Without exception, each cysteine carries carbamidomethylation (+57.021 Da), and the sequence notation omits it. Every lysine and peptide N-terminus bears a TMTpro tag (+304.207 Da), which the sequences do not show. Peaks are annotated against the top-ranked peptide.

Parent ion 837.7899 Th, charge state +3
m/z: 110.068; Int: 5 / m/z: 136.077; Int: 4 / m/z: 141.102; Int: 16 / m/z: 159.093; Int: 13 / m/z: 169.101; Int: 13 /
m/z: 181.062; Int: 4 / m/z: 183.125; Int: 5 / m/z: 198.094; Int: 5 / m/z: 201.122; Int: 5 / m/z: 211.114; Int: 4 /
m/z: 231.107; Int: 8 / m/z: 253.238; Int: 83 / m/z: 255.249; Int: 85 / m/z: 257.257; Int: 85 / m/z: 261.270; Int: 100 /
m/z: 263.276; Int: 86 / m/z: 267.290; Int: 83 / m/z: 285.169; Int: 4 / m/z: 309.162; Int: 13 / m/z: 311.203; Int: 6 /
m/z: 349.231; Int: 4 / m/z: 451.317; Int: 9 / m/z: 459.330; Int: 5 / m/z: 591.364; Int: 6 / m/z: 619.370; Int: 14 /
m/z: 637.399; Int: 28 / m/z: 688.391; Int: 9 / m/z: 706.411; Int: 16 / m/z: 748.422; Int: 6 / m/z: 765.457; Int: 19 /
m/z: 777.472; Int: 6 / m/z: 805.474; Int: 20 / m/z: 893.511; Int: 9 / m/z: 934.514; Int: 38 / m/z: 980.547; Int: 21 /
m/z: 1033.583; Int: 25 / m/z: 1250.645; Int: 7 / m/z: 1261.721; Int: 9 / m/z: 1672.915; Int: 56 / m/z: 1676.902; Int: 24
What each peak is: {"159.093": "immonium W", "451.317": "y1", "619.370": "b4", "637.399": "y2", "688.391": "b5-H2O", "706.411": "b5", "765.457": "y3", "805.474": "b6", "893.511": "y4", "934.514": "b7", "980.547": "y5", "1033.583": "b8", "1250.645": "b10", "1261.721": "y8"}
Proposed sequence: SGGLSVEVCGPALSQQWK - 99%
Elemental formula: C98[13C]14H181N25[15N]4O33S
Mass error: +1.2 ppm
Backbone bonds with an ion: 11 of 17
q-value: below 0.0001
Residues whose order the peaks leave open: S1-L4, C9-G10, P11-L13

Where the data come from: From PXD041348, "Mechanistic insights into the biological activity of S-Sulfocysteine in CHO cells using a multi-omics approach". In terms of species, the sample is from Cricetulus griseus. The peptides result from digestion with trypsin. Source instrument: timsTOF Pro.